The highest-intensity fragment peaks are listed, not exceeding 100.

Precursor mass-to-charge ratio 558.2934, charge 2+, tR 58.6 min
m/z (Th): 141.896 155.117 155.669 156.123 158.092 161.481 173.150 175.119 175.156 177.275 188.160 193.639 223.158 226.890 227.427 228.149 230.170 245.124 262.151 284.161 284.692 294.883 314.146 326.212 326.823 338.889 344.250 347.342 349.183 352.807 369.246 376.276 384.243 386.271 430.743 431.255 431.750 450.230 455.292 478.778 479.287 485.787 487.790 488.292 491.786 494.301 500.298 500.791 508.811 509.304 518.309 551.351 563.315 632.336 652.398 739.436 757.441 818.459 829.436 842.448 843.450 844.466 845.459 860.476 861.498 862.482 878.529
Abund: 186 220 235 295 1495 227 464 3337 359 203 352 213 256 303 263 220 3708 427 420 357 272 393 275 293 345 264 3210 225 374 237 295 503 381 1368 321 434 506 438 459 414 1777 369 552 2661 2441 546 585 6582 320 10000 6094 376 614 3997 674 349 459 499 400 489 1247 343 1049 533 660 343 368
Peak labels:
158.09  y1-NH3+
175.12  y1+
230.17  tag ion
245.12  y2-NH3+
262.15  y2+
349.18  y3+
386.27  b1+
450.23  y4+
455.29  b2-H3PO4+
509.30  p-H3PO4++
563.32  y5+
632.34  y6-H3PO4+
Best hit: (tmt)-RS(ph)LTSSR, probability 95%
PTMs: a TMT 6/10/11-plex tag on the N-terminus and phosphorylation on S2; Calculated monoisotopic mass: 1114.5699 Da; Matched intensity: 39%; Bond coverage: 6 of 6; Precursor neutral mass: 1114.572 Da; Stretches of unproven order: none

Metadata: This one is from Arabidopsis thaliana. Sample details: material: leaf thylakoid membrane; extract: phosphopeptides (Fe3+-NTA IMAC enrichment); fraction: 03. Protein digestion was performed with trypsin. Acquisition instrument: Q Exactive.